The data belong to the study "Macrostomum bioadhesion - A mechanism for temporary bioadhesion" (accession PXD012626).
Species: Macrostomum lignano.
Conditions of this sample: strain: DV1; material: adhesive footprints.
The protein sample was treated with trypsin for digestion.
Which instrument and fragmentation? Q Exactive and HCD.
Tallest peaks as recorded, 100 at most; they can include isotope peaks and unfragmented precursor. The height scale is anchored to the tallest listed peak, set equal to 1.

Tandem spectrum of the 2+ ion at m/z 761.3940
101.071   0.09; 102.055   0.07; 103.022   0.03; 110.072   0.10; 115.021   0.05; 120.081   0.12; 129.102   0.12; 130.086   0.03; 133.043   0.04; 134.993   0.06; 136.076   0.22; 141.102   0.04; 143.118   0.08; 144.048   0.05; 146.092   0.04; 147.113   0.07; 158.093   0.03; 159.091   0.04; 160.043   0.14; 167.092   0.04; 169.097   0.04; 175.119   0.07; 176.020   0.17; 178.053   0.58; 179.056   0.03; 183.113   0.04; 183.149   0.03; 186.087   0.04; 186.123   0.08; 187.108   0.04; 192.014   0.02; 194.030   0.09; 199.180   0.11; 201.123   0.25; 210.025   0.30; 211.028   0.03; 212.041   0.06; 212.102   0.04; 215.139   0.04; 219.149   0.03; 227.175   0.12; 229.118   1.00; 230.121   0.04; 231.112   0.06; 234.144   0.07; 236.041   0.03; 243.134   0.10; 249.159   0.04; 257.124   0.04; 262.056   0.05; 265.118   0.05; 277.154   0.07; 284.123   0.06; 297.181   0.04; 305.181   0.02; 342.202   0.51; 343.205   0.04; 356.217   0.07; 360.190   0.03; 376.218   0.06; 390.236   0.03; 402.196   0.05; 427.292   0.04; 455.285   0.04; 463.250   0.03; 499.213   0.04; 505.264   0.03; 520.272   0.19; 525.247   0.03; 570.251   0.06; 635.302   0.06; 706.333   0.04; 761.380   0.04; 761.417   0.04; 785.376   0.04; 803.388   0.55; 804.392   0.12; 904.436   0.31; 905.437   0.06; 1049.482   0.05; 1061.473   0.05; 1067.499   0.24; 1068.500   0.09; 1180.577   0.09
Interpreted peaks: 102.06 (imm(E)); 129.10 (y(1)-H2O); 130.09 (y(1)-NH3); 136.08 (imm(Y)); 141.10 (internal PA-CO); 147.11 (y(1)); 169.10 (internal PA); 199.18 (internal LL-CO); 201.12 (a(2)); 215.14 (internal EL-CO); 227.18 (internal LL); 229.12 (b(2)); 230.12 (b(2) 13C); 234.14 (y(2)); 243.13 (internal EL); 249.16 (internal LY-CO); 265.12 (internal YT); 277.15 (internal LY); 284.12 (internal PAD); 305.18 (y(3)); 342.20 (b(3)); 343.21 (b(3) 13C); 356.22 (internal ELL); 376.22 (y(4)); 390.24 (internal LLY); 402.20 (y(9)++); 427.29 (a(4)); 455.29 (b(4)); 463.25 (y(5)); 499.21 (internal PADGSA); 520.27 (y(6)); 525.25 (y(11)-H2O++); 635.30 (y(7)); 706.33 (y(8)); 785.38 (y(9)-H2O); 803.39 (y(9)); 804.39 (y(9) 13C); 904.44 (y(10)); 905.44 (y(10) 13C); 1049.48 (y(11)-H2O); 1067.50 (y(11)); 1068.50 (y(11) 13C); 1180.58 (y(12))
ID: VELLYTPADGSAASK, 99%
Modifications: none
Chemical formula: C67H108N16O24
Calculated monoisotopic mass: 1520.7722 Da
Error: +0.8 ppm
Explained intensity: 64%
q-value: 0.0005